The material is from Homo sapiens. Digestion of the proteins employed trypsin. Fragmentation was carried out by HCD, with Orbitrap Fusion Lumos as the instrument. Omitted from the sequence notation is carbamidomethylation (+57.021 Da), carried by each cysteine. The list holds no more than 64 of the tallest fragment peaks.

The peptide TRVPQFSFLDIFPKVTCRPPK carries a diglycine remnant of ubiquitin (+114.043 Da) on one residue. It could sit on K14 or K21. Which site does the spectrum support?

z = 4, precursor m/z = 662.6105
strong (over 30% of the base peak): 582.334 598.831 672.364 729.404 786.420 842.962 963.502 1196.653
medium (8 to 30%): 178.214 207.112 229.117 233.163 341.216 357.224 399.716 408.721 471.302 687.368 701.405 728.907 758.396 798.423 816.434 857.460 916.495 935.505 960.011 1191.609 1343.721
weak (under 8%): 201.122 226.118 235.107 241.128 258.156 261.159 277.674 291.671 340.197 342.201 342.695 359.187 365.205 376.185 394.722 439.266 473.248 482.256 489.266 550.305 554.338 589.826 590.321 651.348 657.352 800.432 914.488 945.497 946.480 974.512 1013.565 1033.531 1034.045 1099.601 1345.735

The observation of y3 at 341.216, y6 at 758.396 and y7 at 857.460 is consistent with K14 and inconsistent with K21. The answer is K14, corresponding to TRVPQFSFLDIFPK[+114.0429]VTCRPPK.

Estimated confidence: confident
Interpreted peaks: int. VT (201.122) | int. FS-CO (207.112) | int. PQ (226.118) | int. LD (229.117) | int. FL-CO (233.163) | int. FS (235.107) | b2-NH3 (241.128) | b2 (258.156) | int. FL (261.159) | b5²⁺ (291.671) | b3-NH3 (340.197) | y3 (341.216) | int. LDI (342.201) | b3 (357.224) | b6²⁺ (365.205) | int. FLD (376.185) | b7-H2O²⁺ (399.716) | b7²⁺ (408.721) | int. PK[+114.0429]V (439.266) | b8-H2O²⁺ (473.248) | b8²⁺ (482.256) | y8²⁺ (550.305) | a5 (554.338) | b5 (582.334) | y9-H2O²⁺ (589.826) | y9-NH3²⁺ (590.321) | y9²⁺ (598.831) | y5 (657.352) | y10²⁺ (672.364) | a6 (701.405) | y11²⁺ (728.907) | b6 (729.404) | y6 (758.396) | y12²⁺ (786.420) | b7-H2O (798.423) | b7 (816.434) | y13²⁺ (842.962) | y7 (857.460) | y14²⁺ (916.495) | a8 (935.505) | b8-H2O (945.497) | b8-NH3 (946.480) | y15²⁺ (960.011) | b8 (963.502) | y8 (1099.601) | b10 (1191.609) | y9 (1196.653) | y10 (1343.721)